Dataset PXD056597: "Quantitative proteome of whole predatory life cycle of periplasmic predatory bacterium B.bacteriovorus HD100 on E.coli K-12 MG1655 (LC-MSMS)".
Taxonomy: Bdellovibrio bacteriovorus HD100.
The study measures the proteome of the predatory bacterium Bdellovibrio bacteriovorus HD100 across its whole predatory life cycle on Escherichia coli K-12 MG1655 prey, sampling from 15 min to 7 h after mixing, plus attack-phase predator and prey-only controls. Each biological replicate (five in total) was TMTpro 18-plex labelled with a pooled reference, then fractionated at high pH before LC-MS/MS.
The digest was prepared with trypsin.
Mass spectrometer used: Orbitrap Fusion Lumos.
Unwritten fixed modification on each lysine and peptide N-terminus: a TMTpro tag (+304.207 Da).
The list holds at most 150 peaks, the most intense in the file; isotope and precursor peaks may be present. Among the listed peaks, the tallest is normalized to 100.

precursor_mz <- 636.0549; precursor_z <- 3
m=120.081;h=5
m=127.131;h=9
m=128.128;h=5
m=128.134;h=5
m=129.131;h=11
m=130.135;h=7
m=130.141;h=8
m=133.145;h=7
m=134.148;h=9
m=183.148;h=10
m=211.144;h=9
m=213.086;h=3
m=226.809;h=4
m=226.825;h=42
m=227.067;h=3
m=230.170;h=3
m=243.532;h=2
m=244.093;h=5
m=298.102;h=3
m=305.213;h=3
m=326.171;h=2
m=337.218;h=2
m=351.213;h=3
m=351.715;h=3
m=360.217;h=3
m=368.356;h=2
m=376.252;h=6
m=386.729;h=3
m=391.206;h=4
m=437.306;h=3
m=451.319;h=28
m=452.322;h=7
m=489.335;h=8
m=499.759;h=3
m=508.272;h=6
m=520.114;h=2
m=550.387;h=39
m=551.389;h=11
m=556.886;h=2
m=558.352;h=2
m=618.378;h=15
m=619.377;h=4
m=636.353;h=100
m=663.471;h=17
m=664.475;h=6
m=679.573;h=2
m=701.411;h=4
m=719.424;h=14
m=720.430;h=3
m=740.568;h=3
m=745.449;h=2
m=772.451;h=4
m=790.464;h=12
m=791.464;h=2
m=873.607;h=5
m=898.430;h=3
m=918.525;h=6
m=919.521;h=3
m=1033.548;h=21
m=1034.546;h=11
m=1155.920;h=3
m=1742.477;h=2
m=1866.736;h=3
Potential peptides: {"ALETAQDPLIVK": 0.99}
Molecular formula: C74[13C]14H150N16[15N]4O25
Calculated mass: 1905.1432 Da
Explained intensity: 60%
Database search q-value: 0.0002
From protein: DNA repair protein RecO (Bd3065, Q6MIT3)
Taxon: Bdellovibrio bacteriovorus
Assigned peaks: tag reporter 127.131; tag reporter 128.128; tag reporter 128.134; tag reporter 129.131; tag reporter 130.135; tag reporter 130.141; tag reporter 133.145; tag reporter 134.148; internal-PL-CO 183.148; internal-PL 211.144; internal-DP 213.086; internal-QD 244.093; cleaved tag 305.213; internal-DPL 326.171; b1 376.252; y5 2+ 437.306; y1 451.319; y1 13C 452.322; b2 489.335; y2 550.387; y2 13C 551.389; b3 618.378; b3 13C 619.377; y3 663.471; y3 13C 664.475; b4-H2O 701.411; b4 719.424; b4 13C 720.430; b5-H2O 772.451; b5 790.464; b5 13C 791.464; y5 873.607; b6 918.525; b6 13C 919.521; b7 1033.548; b7 13C 1034.546